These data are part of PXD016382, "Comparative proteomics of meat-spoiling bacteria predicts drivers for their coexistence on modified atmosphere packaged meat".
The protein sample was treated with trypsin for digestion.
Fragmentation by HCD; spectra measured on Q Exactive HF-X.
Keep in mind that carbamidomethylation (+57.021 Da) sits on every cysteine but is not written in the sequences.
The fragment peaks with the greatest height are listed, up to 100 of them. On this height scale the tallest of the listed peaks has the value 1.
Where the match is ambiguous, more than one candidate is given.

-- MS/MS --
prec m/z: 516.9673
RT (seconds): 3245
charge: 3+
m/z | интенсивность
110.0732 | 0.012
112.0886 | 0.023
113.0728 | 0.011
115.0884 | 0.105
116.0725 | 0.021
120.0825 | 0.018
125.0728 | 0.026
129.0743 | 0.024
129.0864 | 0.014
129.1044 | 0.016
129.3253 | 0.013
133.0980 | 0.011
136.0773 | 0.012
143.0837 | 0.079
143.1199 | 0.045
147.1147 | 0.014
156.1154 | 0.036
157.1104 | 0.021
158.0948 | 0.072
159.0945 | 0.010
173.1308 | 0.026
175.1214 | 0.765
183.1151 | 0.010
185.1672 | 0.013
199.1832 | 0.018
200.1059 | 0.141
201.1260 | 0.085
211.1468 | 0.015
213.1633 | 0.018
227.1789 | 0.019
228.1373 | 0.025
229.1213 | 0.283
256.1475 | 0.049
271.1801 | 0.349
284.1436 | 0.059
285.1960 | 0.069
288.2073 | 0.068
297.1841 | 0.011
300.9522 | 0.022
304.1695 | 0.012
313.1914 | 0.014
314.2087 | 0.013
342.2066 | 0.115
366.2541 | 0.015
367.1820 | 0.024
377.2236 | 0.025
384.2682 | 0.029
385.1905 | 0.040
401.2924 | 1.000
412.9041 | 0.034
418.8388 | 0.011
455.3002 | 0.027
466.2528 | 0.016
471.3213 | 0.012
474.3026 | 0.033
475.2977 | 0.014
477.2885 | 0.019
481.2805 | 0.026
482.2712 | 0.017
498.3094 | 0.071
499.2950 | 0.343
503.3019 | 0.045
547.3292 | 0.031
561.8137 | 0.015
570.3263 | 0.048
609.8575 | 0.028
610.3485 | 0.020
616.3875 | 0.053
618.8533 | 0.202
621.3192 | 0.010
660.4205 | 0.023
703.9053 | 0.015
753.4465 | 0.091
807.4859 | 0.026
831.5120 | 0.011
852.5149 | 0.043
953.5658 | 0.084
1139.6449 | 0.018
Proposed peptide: AAGLPWTVHLTLNR (fairly high, 95%)
Stretches of unproven order: T11-N13
Ions assigned:
* 175.1214 = y1
* 618.8533 = y10 2+
* 200.1059 = b3
* 115.0884 = a2
* 753.4465 = y6
* 953.5658 = y8
* 143.0837 = b2
* 158.0948 = y1-NH3
* 285.1960 = a4
* 616.3875 = y5
* 570.3263 = y9 2+
* 503.3019 = y4
* 852.5149 = y7
* 385.1905 = int(PWT)
* 609.8575 = y10-H2O 2+
* 125.0728 = b2-H2O
* 377.2236 = y6 2+
* 367.1820 = int(PWT-H2O)
* 112.0886 = immonium R-NH3
* 157.1104 = y1-H2O
* 610.3485 = y10-NH3 2+
* 477.2885 = y8 2+
* 1139.6449 = y9
* 703.9053 = y12 2+
* 561.8137 = y9-NH3 2+
* 313.1914 = b4
* 110.0732 = immonium H
* 621.3192 = int(PWTVH)
* 159.0945 = immonium W